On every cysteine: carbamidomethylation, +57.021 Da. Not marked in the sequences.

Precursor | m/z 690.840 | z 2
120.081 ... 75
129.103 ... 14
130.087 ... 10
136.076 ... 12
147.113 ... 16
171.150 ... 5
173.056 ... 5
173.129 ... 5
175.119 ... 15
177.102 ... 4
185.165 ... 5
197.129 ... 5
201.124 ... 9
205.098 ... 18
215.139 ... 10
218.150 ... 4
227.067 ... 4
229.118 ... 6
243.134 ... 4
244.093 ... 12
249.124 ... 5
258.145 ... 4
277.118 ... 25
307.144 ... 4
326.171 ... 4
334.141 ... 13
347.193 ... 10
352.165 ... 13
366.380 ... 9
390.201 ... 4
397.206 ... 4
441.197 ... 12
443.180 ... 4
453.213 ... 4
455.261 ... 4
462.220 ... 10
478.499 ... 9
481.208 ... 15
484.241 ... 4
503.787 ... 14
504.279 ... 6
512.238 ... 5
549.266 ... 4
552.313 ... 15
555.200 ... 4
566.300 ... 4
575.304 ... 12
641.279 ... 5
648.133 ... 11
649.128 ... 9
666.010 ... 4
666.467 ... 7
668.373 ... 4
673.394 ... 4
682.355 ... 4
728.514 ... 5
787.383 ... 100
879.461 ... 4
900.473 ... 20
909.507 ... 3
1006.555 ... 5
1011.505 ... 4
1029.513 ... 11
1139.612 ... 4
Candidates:
1. FGFEIPDIDAEK, probability 99%
Mods: none
Chemical formula: C64H93N13O21
Calculated monoisotopic mass: 1379.6609 Da
Matched intensity: 67%
Observed mass: 1379.665 Da
Order not shown by the fragments: F1-G2, P6-D7, A10-E11
Fragment assignments: 120.081 = Imm-F, 129.103 = y1-H2O, 130.087 = y1-NH3, 147.113 = y1, 177.102 = a2, 201.124 = int. DI-CO, 205.098 = b2, 215.139 = int. EI-CO, 229.118 = int. DI, 243.134 = int. EI, 249.124 = int. FE-CO, 258.145 = y2-H2O, 277.118 = int. FE, 326.171 = int. IPD, 334.141 = int. GFE, 347.193 = y3, 352.165 = b3, 390.201 = int. FEI, 441.197 = int. PDID, 453.213 = a4, 462.220 = y4, 481.208 = b4, 512.238 = int. PDIDA, 575.304 = y5, 641.279 = int. PDIDAE, 787.383 = y7, 900.473 = y8, 1011.505 = y9-H2O, 1029.513 = y9

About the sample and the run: Source organism: Homo sapiens. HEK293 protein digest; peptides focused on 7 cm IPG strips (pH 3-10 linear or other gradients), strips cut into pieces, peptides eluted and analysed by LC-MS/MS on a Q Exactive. Precursors were fragmented using HCD.